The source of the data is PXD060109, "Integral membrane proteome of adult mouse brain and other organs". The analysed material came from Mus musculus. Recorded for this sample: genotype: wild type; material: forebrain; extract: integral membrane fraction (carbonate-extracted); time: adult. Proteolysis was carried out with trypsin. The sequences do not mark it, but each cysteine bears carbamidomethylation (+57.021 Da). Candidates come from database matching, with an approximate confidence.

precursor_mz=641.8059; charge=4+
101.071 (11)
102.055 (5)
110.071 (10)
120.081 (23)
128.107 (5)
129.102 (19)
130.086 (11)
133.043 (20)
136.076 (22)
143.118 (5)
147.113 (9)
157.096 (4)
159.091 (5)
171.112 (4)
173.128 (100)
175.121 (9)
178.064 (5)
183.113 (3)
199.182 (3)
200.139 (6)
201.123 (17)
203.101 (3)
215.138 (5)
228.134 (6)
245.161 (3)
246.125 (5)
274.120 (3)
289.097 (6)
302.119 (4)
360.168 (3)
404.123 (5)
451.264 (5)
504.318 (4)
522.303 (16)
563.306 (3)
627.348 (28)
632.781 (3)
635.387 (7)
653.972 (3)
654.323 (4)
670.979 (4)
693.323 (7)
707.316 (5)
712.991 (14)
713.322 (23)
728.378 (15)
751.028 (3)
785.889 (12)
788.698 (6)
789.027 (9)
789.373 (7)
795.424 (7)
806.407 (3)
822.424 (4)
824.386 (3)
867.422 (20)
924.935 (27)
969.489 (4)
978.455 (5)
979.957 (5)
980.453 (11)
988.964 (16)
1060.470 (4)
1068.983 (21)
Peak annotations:
- y1, 175.121
- y8, 822.424
- y9, 969.489
- y10(2+), 563.306
- y11(2+), 627.348
- y13(2+), 728.378
- y14(2+), 785.889
- y15(2+), 867.422
- y16(2+), 924.935
- y17(2+), 988.964
- y18(2+), 1068.983
- y18(3+), 712.991
- y21(3+), 788.698
- b2, 201.123
- y17-18(2+), 979.957
- y17-17(2+), 980.453
- y18-17(2+), 1060.470
- b2-18, 183.113
- a2, 173.128
- internal-VG-28, 129.102
- internal-GI-28, 143.118
- internal-VG, 157.096
- internal-GI, 171.112
- internal-GGI, 228.134
- internal-IC-28, 246.125
- internal-IC, 274.120
- internal-CQ, 289.097
- internal-CQD, 404.123
- immonium Q, 101.071
- immonium F, 120.081
- immonium C(cam), 133.043
- immonium Y, 136.076
- y18(3+) isotope, 713.322
- y21(3+) isotope, 789.027
What it could be: {"TVGGICQDYDSDKRFPAFGFGAR": "99%"}
PTMs: only the fixed ones
Formula: C113H166N32O35S
Explained intensity: 75%
Bonds covered: 12 of 22
Source protein: Copine-6 (Cpne6, Q9Z140)
Position in protein: 343-365
Species: Mus musculus
Precursor neutral mass: 2563.194 Da
Stretches of unproven order: T1-V2, G3-I5, S11-D12, P16-A22